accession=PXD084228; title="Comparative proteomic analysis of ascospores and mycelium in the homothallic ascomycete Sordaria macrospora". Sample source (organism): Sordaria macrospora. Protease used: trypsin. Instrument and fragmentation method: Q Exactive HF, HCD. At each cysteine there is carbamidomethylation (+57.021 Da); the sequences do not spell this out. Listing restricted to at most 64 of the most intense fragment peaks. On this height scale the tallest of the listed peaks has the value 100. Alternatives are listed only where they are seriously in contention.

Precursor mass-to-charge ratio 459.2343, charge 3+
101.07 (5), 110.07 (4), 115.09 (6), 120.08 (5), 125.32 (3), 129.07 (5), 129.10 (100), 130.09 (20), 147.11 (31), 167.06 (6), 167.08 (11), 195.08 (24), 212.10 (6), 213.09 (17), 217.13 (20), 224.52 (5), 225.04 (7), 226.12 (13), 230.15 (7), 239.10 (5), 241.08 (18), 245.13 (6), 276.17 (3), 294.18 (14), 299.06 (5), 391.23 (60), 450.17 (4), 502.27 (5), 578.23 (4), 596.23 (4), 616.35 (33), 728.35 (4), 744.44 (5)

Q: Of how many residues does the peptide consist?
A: The peptide has 12 residues.

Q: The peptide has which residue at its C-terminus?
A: Lysine [K].

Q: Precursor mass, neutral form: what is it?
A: Using (m/z − 1.00728) × 3, the mass is 1374.681 Da.

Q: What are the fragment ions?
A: 147.11: y1 +K | 294.18: y2 +F | 391.23: y3 +P | 616.35: y5 +PQ | 744.44: y6 +K | 502.27: y9²⁺ +GTT | 129.10: y1-H2O | 130.09: y1-NH3 | 276.17: y2-H2O | 241.08: b2-NH3 | 101.07: a1 | 217.13: int(PF-CO) | 226.12: int(PQ) | 230.15: int(TK) | 245.13: int(PF) | 120.08: F immonium

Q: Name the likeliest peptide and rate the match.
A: QEDGTTKPQPFK
P(correct): 99%
Close rivals: nothing close

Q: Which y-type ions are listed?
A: y1, y2, y3, y5, y6 and y9.

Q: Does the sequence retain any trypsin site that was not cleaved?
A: Zero missed sites.

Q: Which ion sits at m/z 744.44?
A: Assignment for m/z 744.44: y6, i.e. the last 6 residues (KPQPFK), charge 1+.